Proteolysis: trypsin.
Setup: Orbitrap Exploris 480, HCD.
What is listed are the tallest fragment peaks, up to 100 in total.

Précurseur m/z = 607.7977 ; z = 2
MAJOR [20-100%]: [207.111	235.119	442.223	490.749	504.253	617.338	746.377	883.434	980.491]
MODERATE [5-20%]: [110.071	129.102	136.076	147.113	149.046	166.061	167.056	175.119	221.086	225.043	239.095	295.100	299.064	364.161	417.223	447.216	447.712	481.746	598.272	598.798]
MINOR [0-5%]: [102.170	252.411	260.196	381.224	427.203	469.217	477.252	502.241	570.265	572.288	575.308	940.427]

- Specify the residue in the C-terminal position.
  It is arginine (R).

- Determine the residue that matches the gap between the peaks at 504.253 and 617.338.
  Gap of 113.085 observed, consistent with residue mass 113.084 for leucine or isoleucine (L/I).

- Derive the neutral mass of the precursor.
  Result 1213.581 Da; calc: (m/z − 1.00728) × 2.

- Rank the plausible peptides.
  AYPHELSGGQR
Probability correct: 0.99

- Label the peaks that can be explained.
  H immonium = 110.071 | Y immonium = 136.076 | y1+ = 175.119 | a2+ = 207.111 | int PH = 235.119 | int PHE = 364.161 | y4+ = 417.223 | y8++ = 442.223 | b9-H2O++ = 447.712 | b4+ = 469.217 | y9-H2O++ = 481.746 | y9++ = 490.749 | y5+ = 504.253 | y10++ = 572.288 | parent-H2O++ = 598.798 | y6+ = 617.338 | y7+ = 746.377 | y8+ = 883.434 | y9+ = 980.491

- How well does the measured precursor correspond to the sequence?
  A theoretical m/z of 607.7993 puts the error at -2.6 ppm.